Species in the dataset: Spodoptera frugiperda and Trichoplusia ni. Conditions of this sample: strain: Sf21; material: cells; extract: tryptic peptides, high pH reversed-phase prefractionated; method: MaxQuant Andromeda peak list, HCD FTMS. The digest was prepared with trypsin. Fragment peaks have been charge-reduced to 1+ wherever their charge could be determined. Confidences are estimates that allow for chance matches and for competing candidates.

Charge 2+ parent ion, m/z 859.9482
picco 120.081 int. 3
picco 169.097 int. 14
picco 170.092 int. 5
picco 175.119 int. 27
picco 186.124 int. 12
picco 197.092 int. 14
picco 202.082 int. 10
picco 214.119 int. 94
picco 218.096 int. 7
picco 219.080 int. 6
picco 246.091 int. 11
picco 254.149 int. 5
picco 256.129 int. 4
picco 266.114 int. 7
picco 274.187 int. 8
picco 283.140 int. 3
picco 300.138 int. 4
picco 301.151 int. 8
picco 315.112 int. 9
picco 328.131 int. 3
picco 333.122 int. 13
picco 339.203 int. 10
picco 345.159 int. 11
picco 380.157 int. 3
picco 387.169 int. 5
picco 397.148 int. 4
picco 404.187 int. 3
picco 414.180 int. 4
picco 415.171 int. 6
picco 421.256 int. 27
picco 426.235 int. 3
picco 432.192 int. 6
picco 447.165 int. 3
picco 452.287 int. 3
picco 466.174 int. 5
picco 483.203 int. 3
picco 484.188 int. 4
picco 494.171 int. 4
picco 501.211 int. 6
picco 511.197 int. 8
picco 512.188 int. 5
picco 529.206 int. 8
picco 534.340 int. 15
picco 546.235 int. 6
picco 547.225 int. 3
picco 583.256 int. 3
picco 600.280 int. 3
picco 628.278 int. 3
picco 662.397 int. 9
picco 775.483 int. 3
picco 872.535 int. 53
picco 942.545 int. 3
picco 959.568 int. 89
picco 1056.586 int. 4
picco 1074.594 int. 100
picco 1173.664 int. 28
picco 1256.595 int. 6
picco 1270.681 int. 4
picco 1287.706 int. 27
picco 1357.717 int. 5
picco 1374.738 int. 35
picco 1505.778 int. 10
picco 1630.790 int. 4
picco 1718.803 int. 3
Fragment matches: {"120.081": "imm F", "175.119": "y1", "186.124": "a2", "197.092": "b2-NH3", "202.082": "int. SN", "214.119": "b2", "218.096": "int. NM-CO", "219.080": "int. MS", "246.091": "int. NM", "274.187": "y2", "283.140": "int. SNV-H2O", "301.151": "int. SNV", "315.112": "int. NMS-H2O", "328.131": "b3-NH3", "333.122": "int. NMS", "339.203": "int. PLQ", "345.159": "b3", "414.180": "b4-H2O", "421.256": "y3", "426.235": "int. SPLQ", "432.192": "b4", "447.165": "int. NMSN", "452.287": "int. PLQI", "529.206": "b5-NH3", "534.340": "y4", "546.235": "b5", "628.278": "b6-NH3", "662.397": "y5", "775.483": "y6", "872.535": "y7", "942.545": "y8-NH3", "959.568": "y8", "1056.586": "y9-H2O", "1074.594": "y9", "1173.664": "y10", "1270.681": "y11-NH3", "1287.706": "y11", "1357.717": "y12-NH3", "1374.738": "y12", "1505.778": "y13"}
Proposed sequence: VNMSNVDSPLQIFVR - almost certain
Formula: C75H123N21O23S
Calculated monoisotopic mass: 1717.8821 Da
Mass error: -0.2 ppm
Explained intensity: 86%
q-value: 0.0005
Precursor neutral mass: 1717.882 Da
Residues the ladder does not order: V1-N2